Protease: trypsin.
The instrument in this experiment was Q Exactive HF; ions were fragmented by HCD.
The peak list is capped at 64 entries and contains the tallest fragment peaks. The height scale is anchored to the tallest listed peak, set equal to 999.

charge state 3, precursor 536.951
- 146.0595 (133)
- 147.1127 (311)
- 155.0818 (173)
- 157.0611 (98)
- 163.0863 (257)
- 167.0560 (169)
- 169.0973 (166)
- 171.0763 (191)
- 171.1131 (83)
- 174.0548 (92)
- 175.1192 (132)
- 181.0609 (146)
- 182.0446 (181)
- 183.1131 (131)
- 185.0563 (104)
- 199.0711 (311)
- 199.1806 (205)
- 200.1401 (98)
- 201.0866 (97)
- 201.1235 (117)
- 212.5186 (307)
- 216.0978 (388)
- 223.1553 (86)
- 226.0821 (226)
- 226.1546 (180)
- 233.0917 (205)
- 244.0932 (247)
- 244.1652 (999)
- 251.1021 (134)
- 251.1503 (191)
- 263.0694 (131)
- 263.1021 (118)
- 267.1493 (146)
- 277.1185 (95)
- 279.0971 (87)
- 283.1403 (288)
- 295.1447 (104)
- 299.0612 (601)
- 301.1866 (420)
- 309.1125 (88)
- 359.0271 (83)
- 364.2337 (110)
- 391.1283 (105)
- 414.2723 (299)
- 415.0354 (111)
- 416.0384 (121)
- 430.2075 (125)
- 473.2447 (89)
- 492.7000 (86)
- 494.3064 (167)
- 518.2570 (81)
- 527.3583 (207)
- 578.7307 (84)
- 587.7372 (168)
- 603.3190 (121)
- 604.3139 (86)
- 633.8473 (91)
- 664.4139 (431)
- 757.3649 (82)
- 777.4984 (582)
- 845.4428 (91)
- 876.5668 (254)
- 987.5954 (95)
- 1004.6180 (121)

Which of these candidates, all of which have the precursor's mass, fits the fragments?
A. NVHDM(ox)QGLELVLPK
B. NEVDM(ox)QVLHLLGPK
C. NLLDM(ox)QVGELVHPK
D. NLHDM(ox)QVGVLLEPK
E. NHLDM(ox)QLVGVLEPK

B: NEVDM(ox)QVLHLLGPK. Matching b and y ions: 2 for A, 11 for B, 2 for C, 2 for D and 2 for E.

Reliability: near certain
Peak identities: 147.1127 is y1, 155.0818 is internal GP, 171.1131 is internal LG, 216.0978 is a2, 223.1553 is internal LH-CO, 226.0821 is b2-H2O, 226.1546 is y2-H2O, 244.0932 is b2, 244.1652 is y2, 251.1503 is internal LH, 263.0694 is internal DM(ox), 301.1866 is y3, 364.2337 is internal LHL, 391.1283 is internal DM(ox)Q, 414.2723 is y4, 494.3064 is y9-NH3++, 527.3583 is y5, 633.8473 is y11++, 664.4139 is y6, 777.4984 is y7, 876.5668 is y8, 987.5954 is y9-NH3, 1004.6180 is y9